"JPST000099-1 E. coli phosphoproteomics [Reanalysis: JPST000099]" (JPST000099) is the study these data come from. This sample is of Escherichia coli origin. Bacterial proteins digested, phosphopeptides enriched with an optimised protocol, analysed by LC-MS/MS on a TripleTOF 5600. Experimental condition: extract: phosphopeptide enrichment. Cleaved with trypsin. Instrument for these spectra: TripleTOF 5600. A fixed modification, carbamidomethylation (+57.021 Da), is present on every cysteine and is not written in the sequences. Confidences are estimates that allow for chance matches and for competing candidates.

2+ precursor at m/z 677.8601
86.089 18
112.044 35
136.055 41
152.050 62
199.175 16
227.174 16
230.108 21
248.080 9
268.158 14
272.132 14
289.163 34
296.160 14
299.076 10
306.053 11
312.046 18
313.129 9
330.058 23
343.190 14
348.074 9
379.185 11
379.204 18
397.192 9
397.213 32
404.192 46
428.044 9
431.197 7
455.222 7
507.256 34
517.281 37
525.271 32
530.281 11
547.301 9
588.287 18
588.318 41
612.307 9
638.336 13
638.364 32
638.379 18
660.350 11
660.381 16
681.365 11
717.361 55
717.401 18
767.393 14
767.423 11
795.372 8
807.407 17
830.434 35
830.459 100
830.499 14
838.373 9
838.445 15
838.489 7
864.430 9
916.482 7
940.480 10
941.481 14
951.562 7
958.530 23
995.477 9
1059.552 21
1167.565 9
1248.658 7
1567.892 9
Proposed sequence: [Gln->pyro-Glu]-QAITQLEALDNR (confidence 99%)
Mods: cyclisation to pyroglutamate on the N-terminus
Elemental formula: C57H95N17O21
Calculated monoisotopic mass: 1353.6888 Da
Precursor mass error: +12.4 ppm
Matched intensity: 41%
Backbone bonds with an ion: 8 of 11
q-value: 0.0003
Protein match: Outer membrane protein assembly factor BamD (bamD, P0AC04)
Position in protein: 50-61
Organism: Escherichia coli
Fragment matches:
y2 289.163
y3 404.192
y4 517.281
y5 588.318
y6 717.361
y7 830.434
y9 1059.552
y9 2+ 530.281
b3 296.160
b4 397.213
b5 525.271
b6 638.364
b7 767.393
b8 838.445
y2-NH3 272.132
y8-H2O 940.480
y8-NH3 941.481
b4-H2O 379.204
b5-H2O 507.256